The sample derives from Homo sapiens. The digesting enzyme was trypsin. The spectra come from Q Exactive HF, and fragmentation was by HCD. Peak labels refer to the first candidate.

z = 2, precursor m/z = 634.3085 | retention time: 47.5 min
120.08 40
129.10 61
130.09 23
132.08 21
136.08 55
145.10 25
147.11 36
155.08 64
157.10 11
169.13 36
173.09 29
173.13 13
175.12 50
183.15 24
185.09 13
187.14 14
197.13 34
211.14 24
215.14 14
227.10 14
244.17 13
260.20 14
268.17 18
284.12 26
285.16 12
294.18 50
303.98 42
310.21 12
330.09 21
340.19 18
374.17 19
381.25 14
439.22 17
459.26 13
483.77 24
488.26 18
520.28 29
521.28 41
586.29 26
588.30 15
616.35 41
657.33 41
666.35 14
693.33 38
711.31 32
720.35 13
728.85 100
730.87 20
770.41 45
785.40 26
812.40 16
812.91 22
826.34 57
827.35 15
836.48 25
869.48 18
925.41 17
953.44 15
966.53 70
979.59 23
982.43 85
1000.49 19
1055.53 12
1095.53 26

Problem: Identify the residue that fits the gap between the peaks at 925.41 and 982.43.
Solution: The difference is 57.02, which corresponds to glycine (G), residue mass 57.02.

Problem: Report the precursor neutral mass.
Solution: Using (m/z − 1.00728) × 2, the mass is 1266.602 Da.

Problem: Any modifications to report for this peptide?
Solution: No, there is none to report.

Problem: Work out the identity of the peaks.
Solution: 175.12 [y1]; 711.31 [y5]; 826.34 [y6]; 925.41 [y7]; 982.43 [y8]; 1095.53 [y9]; 173.09 [b2]; 155.08 [b2-H2O]; 268.17 [b3-H2O]; 145.10 [a2]; 120.08 [immonium F]

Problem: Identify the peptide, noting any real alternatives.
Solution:
1) ATIGVDFEMER	confident, 99%
Likely interfering peptide: ATEPVIAFYEK, 2+, precursor 634.33. Ions: 147.11 [y1]; 439.22 [y3]; 586.29 [y4]; 657.33 [y5]; 770.41 [y6]; 869.48 [y7]; 966.53 [y8]